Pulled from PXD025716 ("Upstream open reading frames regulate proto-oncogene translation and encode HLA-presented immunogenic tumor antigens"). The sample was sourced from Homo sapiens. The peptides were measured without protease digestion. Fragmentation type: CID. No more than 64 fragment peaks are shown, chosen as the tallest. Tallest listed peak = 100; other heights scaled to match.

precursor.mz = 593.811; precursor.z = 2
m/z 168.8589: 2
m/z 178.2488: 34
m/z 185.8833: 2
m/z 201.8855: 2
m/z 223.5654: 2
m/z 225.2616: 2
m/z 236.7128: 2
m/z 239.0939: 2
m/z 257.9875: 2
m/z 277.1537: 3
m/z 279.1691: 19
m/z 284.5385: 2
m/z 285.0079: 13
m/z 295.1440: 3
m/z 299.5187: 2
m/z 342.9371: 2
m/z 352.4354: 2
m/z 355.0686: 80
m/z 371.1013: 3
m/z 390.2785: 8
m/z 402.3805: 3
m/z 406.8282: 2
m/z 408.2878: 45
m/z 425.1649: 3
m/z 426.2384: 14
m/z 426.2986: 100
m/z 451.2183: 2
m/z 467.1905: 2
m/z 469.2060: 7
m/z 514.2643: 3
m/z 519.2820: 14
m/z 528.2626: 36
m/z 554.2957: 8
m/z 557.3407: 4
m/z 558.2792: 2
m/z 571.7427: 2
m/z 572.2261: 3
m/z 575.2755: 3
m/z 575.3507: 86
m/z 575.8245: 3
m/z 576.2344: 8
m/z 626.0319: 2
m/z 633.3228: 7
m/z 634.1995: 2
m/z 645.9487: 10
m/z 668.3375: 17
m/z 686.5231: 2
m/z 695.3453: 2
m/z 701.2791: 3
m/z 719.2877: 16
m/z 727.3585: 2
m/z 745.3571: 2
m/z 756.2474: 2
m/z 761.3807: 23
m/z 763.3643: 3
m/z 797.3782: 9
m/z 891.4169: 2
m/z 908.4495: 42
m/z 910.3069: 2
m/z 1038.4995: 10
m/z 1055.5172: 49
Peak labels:
  277.1537 b2
  279.1691 y2
  426.2384 y3
  519.2820 b4
  554.2957 y4
  633.3228 b5
  668.3375 y5
  761.3807 b6
  797.3782 y6
  891.4169 b7-NH3
  908.4495 b7
  1038.4995 b8-NH3
  1055.5172 b8
Proposed sequence: IYIENQFFI (prob. 50%); LYIENQFFI (prob. 50%)
The sequence fits with Ile and with Leu.